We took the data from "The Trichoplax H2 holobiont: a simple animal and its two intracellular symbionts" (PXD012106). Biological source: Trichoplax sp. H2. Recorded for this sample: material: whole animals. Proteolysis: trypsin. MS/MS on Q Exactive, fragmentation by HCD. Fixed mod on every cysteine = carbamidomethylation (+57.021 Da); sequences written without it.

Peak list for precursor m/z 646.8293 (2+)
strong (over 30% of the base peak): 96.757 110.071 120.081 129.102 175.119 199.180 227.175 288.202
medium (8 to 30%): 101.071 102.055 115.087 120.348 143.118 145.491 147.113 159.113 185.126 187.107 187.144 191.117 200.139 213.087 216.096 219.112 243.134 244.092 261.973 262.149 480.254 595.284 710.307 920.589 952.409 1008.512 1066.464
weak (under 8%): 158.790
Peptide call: LINEIDDAFSR
Confidence: almost certain, 99%
Mods: none
Elemental formula: C56H89N15O20
Monoisotopic mass: 1291.6408 Da
Explained intensity: 40%
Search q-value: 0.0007
Precursor neutral mass: 1291.644 Da
Order taken from the database: N3-I5, A8-F9
Interpreted peaks:
- immonium E, 102.055
- immonium F, 120.081
- y1, 175.119
- a2, 199.180
- b2, 227.175
- y2, 262.149
- y4, 480.254
- y5, 595.284
- y6, 710.307
- y9, 1066.464